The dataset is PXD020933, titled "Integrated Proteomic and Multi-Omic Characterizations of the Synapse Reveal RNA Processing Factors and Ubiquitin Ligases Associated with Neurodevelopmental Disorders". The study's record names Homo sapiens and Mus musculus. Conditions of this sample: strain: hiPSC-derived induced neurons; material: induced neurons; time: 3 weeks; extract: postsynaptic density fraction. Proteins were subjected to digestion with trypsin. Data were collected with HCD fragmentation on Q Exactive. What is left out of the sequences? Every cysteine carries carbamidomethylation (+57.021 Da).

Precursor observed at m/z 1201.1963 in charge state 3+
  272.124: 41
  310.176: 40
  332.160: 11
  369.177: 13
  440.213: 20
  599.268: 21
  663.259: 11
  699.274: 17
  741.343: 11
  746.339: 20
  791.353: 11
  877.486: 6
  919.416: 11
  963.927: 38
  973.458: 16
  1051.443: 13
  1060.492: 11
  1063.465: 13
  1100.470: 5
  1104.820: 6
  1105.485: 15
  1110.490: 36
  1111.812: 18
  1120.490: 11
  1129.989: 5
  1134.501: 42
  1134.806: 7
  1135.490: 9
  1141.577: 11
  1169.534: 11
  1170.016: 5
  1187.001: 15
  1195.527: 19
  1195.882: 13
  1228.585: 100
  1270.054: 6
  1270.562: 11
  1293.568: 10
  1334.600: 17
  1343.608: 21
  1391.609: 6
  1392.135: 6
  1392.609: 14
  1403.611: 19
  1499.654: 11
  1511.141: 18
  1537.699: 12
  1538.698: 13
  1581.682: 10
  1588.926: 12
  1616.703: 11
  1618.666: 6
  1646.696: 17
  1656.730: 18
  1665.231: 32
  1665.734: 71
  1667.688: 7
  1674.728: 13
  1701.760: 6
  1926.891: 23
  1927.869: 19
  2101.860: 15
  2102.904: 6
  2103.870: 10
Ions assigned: -
Candidate sequences: not identified
Observed mass: 3600.567 Da